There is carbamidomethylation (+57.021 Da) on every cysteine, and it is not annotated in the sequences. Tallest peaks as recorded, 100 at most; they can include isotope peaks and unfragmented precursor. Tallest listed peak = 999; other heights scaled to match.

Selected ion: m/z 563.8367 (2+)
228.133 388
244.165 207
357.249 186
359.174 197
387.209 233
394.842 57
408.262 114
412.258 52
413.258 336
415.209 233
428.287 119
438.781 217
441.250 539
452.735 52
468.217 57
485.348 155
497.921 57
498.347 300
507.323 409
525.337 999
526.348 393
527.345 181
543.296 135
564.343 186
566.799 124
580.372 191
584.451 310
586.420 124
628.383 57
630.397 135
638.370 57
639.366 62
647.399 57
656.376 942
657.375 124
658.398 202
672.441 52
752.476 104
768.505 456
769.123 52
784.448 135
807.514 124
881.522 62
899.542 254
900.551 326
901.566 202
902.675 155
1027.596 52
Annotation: b2 = 228.133; y2 = 244.165; y3 = 357.249; b3 = 359.174; y4 = 485.348; y7 = 768.505; y8-H2O = 881.522; y8 = 899.542; y9 = 1027.596
Interpretation: VQMPSVKLPK (almost certain, 99%)
PTMs: none | Calculated mass: 1125.6580 Da | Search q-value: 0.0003 | Source protein: PDZ domain-containing protein (JEQ12_008109, A0A835ZS56) | Stretches of unproven order: P4-V6, P9-K10

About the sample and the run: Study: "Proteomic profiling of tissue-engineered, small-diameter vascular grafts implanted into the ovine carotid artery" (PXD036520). The specimen is from Ovis aries. Proteins were subjected to digestion with trypsin. MS/MS acquired on timsTOF Pro.